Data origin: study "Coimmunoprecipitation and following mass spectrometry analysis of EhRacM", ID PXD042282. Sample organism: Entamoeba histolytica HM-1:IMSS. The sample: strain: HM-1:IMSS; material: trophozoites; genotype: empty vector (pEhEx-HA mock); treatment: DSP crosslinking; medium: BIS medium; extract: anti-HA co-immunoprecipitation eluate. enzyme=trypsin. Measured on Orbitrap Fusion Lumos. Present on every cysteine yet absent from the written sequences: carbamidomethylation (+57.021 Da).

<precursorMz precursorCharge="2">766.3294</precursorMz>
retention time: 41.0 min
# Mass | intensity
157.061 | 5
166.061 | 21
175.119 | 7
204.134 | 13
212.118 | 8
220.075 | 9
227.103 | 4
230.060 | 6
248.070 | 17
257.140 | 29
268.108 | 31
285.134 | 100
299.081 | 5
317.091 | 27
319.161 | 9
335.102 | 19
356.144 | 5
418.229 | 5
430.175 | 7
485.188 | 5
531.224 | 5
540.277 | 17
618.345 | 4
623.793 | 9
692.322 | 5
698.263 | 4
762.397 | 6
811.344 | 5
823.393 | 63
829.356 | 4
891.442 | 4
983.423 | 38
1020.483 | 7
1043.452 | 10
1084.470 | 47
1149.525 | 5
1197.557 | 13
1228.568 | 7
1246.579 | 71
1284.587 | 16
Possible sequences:
1. CSSLTCPADTTYR [confident, 99%]
Molecular formula: C61H98N18O24S2
Calculated mass: 1530.6443 Da
Bonds covered: 7 of 12
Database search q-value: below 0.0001
Measured neutral mass: 1530.644 Da
Order not fixed by the main ion series: C1-S2, P7-D9, T10-Y12
Fragment matches: y1 = 175.119, a2 = 220.075, b2-H2O = 230.060, b2 = 248.070, b3-H2O = 317.091, b3 = 335.102, b4-H2O = 430.175, b5-H2O = 531.224, y4 = 540.277, y7 = 823.393, y8 = 983.423, y9 = 1084.470, y10 = 1197.557, y11 = 1284.587
Likely interfering peptide: FHPEEEGSSIVDGK (2+), giving y2 = 204.134, b2 = 285.134, y3 = 319.161, y4 = 418.229, y6 = 618.345, y8 = 762.397, y9 = 891.442, y10 = 1020.483, y11 = 1149.525, y12 = 1246.579